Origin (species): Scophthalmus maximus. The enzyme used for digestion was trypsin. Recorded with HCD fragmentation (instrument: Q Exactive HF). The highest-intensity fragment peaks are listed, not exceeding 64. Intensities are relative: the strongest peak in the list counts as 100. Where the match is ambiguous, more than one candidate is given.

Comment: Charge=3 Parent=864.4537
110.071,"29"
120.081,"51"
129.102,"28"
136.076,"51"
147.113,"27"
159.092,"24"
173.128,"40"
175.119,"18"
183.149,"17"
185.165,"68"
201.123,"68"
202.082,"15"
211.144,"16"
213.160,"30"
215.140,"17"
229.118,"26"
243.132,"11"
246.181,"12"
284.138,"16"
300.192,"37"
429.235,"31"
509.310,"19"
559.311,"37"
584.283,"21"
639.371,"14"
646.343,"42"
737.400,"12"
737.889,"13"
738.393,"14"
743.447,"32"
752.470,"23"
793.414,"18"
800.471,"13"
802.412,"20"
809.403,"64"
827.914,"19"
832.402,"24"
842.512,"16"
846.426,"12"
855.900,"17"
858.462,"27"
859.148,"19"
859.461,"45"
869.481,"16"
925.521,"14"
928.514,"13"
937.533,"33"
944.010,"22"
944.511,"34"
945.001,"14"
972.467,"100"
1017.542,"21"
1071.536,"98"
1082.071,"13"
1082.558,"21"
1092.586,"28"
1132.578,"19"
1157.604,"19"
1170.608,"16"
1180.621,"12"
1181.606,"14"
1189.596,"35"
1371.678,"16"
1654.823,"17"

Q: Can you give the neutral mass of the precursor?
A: 2590.339 Da, found by subtracting 1.00728 from the m/z and multiplying the difference by 3.

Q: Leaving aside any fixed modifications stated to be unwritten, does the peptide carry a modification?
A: No modifications to list.

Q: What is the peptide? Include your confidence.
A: SLVEPLLGQPWSNVVYYSPTDVK (almost certain, 99%)

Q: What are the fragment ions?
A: {"y1-H2O+": 129.102, "imm Y": 136.076, "y1+": 147.113, "imm W": 159.092, "a2+": 173.128, "internal PL-CO": 183.149, "internal LV-CO": 185.165, "b2+": 201.123, "internal SN": 202.082, "internal PL": 211.144, "internal LV": 213.160, "internal VE": 229.118, "y2+": 246.181, "internal PW": 284.138, "b3+": 300.192, "b4+": 429.235, "internal PLLGQ": 509.310, "y5+": 559.311, "internal PWSNV": 584.283, "b6+": 639.371, "y6+": 646.343, "y7+": 809.403, "y14++": 827.914, "b9+": 937.533, "y8+": 972.467, "y9+": 1071.536, "y19++": 1082.071, "y10+": 1170.608, "y12+": 1371.678, "y14+": 1654.823}

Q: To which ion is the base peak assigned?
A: The annotation at m/z 972.467 is y8+, which stands for the last 8 residues (YYSPTDVK), charge 1+.

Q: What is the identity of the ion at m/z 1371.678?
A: Assignment for m/z 1371.678: y12+, i.e. the last 12 residues (SNVVYYSPTDVK), charge 1+.